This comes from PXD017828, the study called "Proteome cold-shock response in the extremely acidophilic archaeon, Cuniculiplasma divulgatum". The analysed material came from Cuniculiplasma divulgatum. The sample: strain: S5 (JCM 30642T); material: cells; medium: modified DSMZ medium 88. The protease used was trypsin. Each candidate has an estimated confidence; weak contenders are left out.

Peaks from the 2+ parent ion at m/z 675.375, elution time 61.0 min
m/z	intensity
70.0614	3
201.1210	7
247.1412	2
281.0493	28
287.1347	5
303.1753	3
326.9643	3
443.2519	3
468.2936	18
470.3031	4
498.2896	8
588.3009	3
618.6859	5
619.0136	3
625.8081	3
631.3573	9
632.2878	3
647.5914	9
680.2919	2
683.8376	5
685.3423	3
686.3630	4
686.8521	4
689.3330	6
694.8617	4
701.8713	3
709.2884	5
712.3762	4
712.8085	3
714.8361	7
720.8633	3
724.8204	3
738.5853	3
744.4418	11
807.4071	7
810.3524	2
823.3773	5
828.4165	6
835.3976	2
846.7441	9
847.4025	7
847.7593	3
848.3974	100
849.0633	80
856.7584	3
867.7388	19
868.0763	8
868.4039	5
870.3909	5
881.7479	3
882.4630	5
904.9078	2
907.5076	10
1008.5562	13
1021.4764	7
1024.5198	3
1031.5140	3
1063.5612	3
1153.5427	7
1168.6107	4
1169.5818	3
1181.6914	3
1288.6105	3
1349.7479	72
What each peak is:
y4: 468.29
y5: 631.36
y6: 744.44
y7: 907.51
y8: 1008.56
b4: 443.25
b7: 882.46
b5-H2O: 588.30
a2: 201.12
precursor: 1349.75
Proposed sequence: EVLTYLYPPVR
P(correct): 90%
Calculated monoisotopic mass: 1348.7391 Da
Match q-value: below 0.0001
Protein match: Chaperonin Hsp20 (CPM_0924, A0A1N5UG09)
Residues whose order the peaks leave open: E1-L3, P8-R11